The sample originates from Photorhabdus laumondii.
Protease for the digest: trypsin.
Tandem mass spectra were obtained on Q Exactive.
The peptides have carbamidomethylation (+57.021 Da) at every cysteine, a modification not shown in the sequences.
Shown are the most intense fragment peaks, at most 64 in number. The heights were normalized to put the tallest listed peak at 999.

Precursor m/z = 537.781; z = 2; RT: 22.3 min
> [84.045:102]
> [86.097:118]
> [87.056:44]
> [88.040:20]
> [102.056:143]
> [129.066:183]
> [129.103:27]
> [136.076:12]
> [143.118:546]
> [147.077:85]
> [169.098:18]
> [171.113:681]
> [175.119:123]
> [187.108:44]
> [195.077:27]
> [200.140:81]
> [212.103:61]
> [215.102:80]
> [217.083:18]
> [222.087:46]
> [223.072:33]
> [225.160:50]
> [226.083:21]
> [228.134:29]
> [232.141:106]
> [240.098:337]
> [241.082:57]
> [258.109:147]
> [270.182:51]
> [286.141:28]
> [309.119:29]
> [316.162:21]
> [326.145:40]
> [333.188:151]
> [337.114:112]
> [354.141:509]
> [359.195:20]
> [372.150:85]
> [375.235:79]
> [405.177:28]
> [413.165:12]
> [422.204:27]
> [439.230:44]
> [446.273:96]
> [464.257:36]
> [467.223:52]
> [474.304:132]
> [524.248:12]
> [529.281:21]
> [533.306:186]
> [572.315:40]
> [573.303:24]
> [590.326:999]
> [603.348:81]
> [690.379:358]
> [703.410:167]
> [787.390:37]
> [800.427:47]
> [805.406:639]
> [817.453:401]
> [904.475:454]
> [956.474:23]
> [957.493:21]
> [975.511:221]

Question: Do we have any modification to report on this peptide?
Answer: No reportable modification.

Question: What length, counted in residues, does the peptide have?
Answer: 10 residues long.

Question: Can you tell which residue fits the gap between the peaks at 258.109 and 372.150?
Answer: The gap equals 114.041 and corresponds to asparagine (N), which has a residue mass of 114.043.

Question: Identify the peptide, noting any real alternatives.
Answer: EQNLGSLTGR, probability 0.99

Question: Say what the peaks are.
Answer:
- 590.326: y6
- 354.141: b3-H2O
- 817.453: y8
- 240.098: b2-H2O
- 533.306: y5
- 703.410: y7
- 333.188: y3
- 258.109: b2
- 102.056: a1
- 175.119: y1
- 86.097: L/I immonium
- 232.141: y2
- 84.045: E-H2O immonium
- 446.273: y4
- 372.150: b3
- 200.140: int NL-CO
- 241.082: b2-NH3
- 467.223: b4-H2O
- 800.427: y8-NH3
- 87.056: N immonium
- 572.315: y6-H2O
- 464.257: y9-H2O 2+
- 228.134: int NL
- 573.303: y6-NH3
- 316.162: y3-NH3
- 359.195: int GSLT
- 524.248: b5-H2O
Probable second peptide in the scan: VAVDSEVTVR/2 at m/z 537.79, with b2 171.113, b3 270.182, y3 375.235, y4 474.304, y5 603.348, y6 690.379, y7 805.406, y8 904.475, y9 975.511